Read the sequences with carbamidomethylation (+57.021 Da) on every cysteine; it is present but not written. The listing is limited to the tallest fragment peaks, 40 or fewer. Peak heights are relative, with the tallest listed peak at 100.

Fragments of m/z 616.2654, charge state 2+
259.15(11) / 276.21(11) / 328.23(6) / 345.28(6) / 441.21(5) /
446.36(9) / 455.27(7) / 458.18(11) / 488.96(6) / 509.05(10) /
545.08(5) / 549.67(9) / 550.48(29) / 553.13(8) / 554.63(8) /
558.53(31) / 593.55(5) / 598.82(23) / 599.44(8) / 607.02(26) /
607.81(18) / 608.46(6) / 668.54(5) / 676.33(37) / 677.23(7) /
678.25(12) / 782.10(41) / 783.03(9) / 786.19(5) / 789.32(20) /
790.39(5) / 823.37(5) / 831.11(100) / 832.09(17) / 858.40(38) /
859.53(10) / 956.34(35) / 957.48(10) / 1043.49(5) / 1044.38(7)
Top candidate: FQS(ph)LDDDLAK, probability 90%
Mods: phosphorylation on S3 | Chemical formula: C50H79N12O22P | Error: -0.6 ppm | Explained intensity: 34% | Bonds covered: 4 of 9 | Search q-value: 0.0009 | Neutral mass: 1230.516 Da
Fragment ions: 446.36 -> y4, 676.33 -> y6, 789.32 -> y7, 956.34 -> y8, 276.21 -> b2, 786.19 -> b6, 858.40 -> y8-H3PO4, 259.15 -> b2-NH3, 345.28 -> b3-H3PO4, 458.18 -> b4-H3PO4, 677.23 -> y6 13C, 790.39 -> y7 13C, 859.53 -> y8-H3PO4 13C, 957.48 -> y8 13C

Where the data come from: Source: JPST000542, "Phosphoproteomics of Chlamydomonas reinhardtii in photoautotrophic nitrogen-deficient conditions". Experimental condition: organism: Chlamydomonas reinhardtii; material: cells; genotype: wild type; medium: photoautotrophic, nitrogen-deficient, air with 5% CO2. Proteolysis: trypsin. Source instrument: LTQ Orbitrap. Fragments were measured at unit resolution, so match them within 0.5 m/z.